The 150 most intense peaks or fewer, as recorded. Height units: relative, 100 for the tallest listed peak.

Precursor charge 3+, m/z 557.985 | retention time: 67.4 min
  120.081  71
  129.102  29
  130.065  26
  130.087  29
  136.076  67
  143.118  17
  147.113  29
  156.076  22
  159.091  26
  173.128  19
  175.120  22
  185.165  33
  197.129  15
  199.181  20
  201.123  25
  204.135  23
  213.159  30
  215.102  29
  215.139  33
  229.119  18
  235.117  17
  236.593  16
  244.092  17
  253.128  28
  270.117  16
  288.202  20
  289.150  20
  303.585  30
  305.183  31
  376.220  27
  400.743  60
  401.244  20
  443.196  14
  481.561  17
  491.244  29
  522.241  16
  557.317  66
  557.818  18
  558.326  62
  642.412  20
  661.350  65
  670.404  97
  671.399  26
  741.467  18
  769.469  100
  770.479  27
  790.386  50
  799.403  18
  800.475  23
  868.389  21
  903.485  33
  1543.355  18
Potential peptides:
1) GRFPVIVIEGLDATGK	0.99
Chemical formula: C76H126N20O22
Matched intensity: 48%
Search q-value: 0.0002
Source protein: UMP-CMP kinase 2, mitochondrial (CMPK2, F1N2W6)
Order not fixed by the main ion series: G1-I6, G10-L11
Interpreted peaks:
120.08  immonium F
129.10  y1-H2O
130.09  y1-NH3
147.11  y1
185.17  int VI-CO
197.13  int PV
201.12  int LD-CO
204.14  y2
213.16  int VI
229.12  int LD
305.18  y3
376.22  y4
491.24  y5
642.41  a6
661.35  y7
670.40  b6
769.47  b7
770.48  b7 13C
790.39  y8
903.49  y9

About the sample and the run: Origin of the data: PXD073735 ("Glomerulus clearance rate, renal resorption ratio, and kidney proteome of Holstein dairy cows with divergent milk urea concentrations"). Sample: Bos taurus. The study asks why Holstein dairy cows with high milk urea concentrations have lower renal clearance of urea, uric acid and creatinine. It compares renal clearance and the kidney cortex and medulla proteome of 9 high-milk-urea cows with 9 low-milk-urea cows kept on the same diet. Recorded for this sample: strain: German Holstein; material: kidney cortex and medulla; medium: total mixed ration, 15% crude protein. The proteins were cleaved with trypsin. Spectra from Q Exactive HF.